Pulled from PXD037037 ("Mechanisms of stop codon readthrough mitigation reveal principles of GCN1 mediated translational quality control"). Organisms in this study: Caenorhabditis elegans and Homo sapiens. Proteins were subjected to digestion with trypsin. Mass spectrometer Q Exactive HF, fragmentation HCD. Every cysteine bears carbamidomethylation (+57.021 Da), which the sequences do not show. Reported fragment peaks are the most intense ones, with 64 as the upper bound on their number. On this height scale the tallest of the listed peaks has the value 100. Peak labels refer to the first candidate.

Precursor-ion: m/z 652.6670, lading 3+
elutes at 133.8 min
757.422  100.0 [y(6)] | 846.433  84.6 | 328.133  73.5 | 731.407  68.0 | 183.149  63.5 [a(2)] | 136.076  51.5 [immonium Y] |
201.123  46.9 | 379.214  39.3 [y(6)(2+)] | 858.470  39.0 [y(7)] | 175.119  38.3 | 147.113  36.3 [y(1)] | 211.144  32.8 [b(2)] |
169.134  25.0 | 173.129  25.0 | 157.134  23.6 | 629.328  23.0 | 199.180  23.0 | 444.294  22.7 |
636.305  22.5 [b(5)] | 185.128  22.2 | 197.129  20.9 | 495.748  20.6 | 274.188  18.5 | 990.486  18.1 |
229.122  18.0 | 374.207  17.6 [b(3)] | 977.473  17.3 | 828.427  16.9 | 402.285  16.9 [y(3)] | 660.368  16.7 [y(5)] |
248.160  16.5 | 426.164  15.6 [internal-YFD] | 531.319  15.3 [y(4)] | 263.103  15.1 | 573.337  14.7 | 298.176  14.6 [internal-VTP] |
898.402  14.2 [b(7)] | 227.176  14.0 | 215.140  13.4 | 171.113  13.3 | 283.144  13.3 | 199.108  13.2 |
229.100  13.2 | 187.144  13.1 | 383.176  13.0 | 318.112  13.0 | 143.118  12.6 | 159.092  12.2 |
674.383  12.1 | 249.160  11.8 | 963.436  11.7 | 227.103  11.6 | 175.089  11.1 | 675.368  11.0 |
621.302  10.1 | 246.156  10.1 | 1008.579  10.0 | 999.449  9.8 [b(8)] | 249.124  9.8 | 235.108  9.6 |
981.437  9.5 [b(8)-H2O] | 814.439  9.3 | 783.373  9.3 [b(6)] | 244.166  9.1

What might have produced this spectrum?
PIYFDFDTVTPEEVRK - 0.99

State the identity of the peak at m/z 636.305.
The signal at m/z 636.305 is annotated b(5): the first 5 residues (PIYFD), charge 1+.